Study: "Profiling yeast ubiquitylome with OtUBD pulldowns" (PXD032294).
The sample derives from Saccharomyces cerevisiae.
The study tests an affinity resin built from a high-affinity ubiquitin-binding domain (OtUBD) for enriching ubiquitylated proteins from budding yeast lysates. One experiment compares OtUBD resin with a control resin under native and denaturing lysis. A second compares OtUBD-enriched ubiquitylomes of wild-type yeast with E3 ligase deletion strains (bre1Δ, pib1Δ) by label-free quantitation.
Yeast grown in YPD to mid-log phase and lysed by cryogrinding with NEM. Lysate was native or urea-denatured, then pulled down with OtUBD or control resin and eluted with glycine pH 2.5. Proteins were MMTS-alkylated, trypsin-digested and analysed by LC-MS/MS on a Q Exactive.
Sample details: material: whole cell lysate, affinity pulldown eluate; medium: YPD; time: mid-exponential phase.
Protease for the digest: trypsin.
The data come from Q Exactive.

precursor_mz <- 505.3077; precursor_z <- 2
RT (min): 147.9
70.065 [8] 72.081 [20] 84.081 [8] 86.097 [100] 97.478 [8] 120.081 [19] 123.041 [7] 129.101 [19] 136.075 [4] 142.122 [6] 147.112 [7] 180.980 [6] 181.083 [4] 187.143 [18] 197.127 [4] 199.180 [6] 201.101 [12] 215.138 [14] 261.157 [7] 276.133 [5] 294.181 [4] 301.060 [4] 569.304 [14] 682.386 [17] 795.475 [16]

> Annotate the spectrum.
m/z 147.112: y1
m/z 294.181: y2
m/z 569.304: y5
m/z 682.386: y6
m/z 795.475: y7
m/z 215.138: b2
m/z 129.101: y1-H2O
m/z 197.127: b2-H2O
m/z 187.143: a2
m/z 276.133: internal GFA
m/z 84.081: imm(K-NH3)
m/z 86.097: imm(L/I)
m/z 120.081: imm(F)

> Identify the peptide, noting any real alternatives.
1) ITIIGFAFK (prob. 0.99)

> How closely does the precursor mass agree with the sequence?
Referenced to the computed m/z of 505.3077, the error is 0.0 ppm.